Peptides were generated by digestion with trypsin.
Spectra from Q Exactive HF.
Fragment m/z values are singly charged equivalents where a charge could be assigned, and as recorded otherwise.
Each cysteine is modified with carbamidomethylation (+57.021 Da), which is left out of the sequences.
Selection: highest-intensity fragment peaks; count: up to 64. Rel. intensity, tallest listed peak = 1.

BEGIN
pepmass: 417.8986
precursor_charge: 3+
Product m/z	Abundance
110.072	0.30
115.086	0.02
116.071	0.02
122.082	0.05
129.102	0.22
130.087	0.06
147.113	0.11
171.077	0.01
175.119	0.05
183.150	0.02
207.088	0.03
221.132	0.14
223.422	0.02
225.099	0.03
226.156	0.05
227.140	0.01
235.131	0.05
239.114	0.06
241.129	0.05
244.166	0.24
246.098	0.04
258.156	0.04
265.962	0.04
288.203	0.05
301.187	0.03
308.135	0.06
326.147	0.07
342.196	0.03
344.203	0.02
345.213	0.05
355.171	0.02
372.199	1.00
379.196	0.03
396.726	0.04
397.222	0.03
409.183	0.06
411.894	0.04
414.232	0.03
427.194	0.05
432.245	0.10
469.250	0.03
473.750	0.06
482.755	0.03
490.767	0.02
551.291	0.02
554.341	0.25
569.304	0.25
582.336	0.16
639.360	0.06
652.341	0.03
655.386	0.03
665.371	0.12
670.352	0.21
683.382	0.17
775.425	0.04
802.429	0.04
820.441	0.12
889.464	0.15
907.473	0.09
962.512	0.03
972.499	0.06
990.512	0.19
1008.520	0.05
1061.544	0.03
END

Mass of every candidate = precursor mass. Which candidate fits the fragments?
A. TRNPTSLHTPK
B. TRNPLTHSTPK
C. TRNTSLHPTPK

Select B (TRNPLTHSTPK). Count the b and y ions that match: 9 for A, 16 for B and 7 for C.

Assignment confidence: almost certain
Interpreted peaks:
* 372.20 = b3
* 110.07 = imm. H
* 569.30 = y5
* 554.34 = a5
* 244.17 = y2
* 129.10 = y1-H2O
* 670.35 = y6
* 990.51 = b9-H2O
* 683.38 = b6
* 582.34 = b5
* 889.46 = b8-H2O
* 665.37 = b6-H2O
* 820.44 = b7
* 147.11 = y1
* 432.25 = y4
* 907.47 = b8
* 326.15 = internal THS
* 239.11 = internal TH
* 130.09 = y1-NH3
* 308.14 = internal THS-H2O
* 345.21 = y3
* 226.16 = y2-H2O
* 427.19 = internal THST
* 1008.52 = b9
* 241.13 = b2-NH3
* 235.13 = b4++
* 802.43 = b7-H2O
* 258.16 = b2
* 411.89 = p-H2O+++
* 414.23 = y4-H2O
* 469.25 = b4
* 342.20 = b6++
* 652.34 = y6-H2O
* 207.09 = internal HS-H2O
* 655.39 = a6
* 225.10 = internal HS
* 344.20 = a3
* 551.29 = y5-H2O
* 355.17 = b3-NH3
* 227.14 = y2-NH3